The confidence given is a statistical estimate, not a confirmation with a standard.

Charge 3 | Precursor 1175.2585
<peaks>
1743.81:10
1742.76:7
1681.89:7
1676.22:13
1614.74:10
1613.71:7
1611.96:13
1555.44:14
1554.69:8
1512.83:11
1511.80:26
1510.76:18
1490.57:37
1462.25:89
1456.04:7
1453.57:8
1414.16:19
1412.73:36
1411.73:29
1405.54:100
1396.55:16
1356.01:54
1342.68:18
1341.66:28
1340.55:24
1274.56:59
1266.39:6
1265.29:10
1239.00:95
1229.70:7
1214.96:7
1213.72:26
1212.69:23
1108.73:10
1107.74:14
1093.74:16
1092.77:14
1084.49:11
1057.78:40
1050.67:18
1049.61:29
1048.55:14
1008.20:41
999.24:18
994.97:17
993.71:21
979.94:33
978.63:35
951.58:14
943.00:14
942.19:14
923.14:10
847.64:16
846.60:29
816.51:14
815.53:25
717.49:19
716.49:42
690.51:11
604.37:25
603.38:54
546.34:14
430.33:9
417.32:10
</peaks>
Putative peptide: [TMT6plex]-LSPYGVFNSM[Oxidation]SGGAETGIVAQYAYVLGELER, probability 99%
Monoisotopic mass: 3522.7544 Da; Share of listed intensity explained: 38%; Protein match: NADPH dehydrogenase 2 (OYE2, Q03558); Location: 245-275; Precursor neutral mass: 3522.754 Da; Stretches of unproven order: L1-S2, P3-Y4, G5-V6, S9-M10, S11-A14, T16-I18, V19-A20, L29-R31
Peak annotations:
<peaks>
1743.81:10 <?>
1742.76:7 <b15>
1681.89:7 <?>
1676.22:13 <?>
1614.74:10 <?>
1613.71:7 <b14>
1611.96:13 <?>
1555.44:14 <?>
1554.69:8 <b28 2+>
1512.83:11 <?>
1511.80:26 <?>
1510.76:18 <y13>
1490.57:37 <?>
1462.25:89 <?>
1456.04:7 <?>
1453.57:8 <?>
1414.16:19 <?>
1412.73:36 <?>
1411.73:29 <y12 or b11-NH3>
1405.54:100 <?>
1396.55:16 <?>
1356.01:54 <?>
1342.68:18 <b10 isotope>
1341.66:28 <b10>
1340.55:24 <?>
1274.56:59 <?>
1266.39:6 <?>
1265.29:10 <?>
1239.00:95 <?>
1229.70:7 <?>
1214.96:7 <?>
1213.72:26 <?>
1212.69:23 <y10>
1108.73:10 <b8 isotope>
1107.74:14 <b8>
1093.74:16 <?>
1092.77:14 <b20 2+>
1084.49:11 <?>
1057.78:40 <?>
1050.67:18 <y9 isotope>
1049.61:29 <y9>
1048.55:14 <?>
1008.20:41 <?>
999.24:18 <?>
994.97:17 <?>
993.71:21 <b7>
979.94:33 <?>
978.63:35 <y8>
951.58:14 <?>
943.00:14 <?>
942.19:14 <b17-H2O 2+>
923.14:10 <?>
847.64:16 <b6 isotope>
846.60:29 <b6>
816.51:14 <y7 isotope>
815.53:25 <y7>
717.49:19 <y6 isotope>
716.49:42 <y6>
690.51:11 <b4>
604.37:25 <y5 isotope>
603.38:54 <y5>
546.34:14 <y4>
430.33:9 <b2>
417.32:10 <y3>
</peaks>

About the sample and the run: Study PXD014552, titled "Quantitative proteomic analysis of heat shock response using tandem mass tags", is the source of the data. This one is from Saccharomyces cerevisiae. Conditions of this sample: run type: fraction series; method: TMT 2-plex, multinotch SPS-MS3, Orbitrap Fusion; fraction: super-fraction 10. Expect fragment mass errors of up to 0.5 m/z.